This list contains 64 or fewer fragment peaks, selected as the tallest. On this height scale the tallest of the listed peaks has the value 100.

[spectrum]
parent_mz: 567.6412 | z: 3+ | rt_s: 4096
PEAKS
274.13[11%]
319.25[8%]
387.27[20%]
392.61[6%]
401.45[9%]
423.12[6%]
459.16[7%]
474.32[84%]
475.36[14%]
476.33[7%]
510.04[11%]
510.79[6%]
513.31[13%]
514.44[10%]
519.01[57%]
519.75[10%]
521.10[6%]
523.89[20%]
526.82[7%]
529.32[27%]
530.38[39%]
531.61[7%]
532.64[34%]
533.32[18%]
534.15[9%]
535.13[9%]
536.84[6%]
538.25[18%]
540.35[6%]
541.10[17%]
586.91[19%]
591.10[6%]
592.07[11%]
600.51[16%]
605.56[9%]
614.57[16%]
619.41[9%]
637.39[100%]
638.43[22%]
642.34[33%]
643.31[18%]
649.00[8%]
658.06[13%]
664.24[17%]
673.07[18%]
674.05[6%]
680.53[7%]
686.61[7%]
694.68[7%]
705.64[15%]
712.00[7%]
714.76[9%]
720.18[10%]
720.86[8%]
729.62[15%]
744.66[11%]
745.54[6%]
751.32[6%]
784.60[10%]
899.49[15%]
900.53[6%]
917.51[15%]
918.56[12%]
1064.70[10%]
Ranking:
1. KSITVIC(cam)DFYSLVR	99%
Matched intensity: 56%
Bonds covered: 8 of 13
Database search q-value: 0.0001
Measured neutral mass: 1699.902 Da
Matched peaks:
y2	274.13
y3	387.27
y4	474.32
y5	637.39
y5++	319.25
y7	899.49
y8++	530.38
y9++	586.91
b5	529.32
b6	642.34
b8	917.51
b8++	459.16
b9	1064.70
b9++	532.64
b10++	614.57
b11++	658.06
y5-H2O	619.41
b9-H2O++	523.89
b10-H2O++	605.56
b11-H2O++	649.00
y4 isotope	475.36
y5 isotope	638.43
b6 isotope	643.31
y7 isotope	900.53

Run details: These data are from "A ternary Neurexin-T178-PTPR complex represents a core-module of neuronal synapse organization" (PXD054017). The study's record names Mus musculus and Rattus norvegicus. Sample details: material: brain membrane fraction; treatment: affinity purification with anti-NRX1-3; method: Orbitrap Elite, CID top10. Proteolytic enzyme: trypsin. Fragment masses are of low resolution, good to about 0.5 m/z.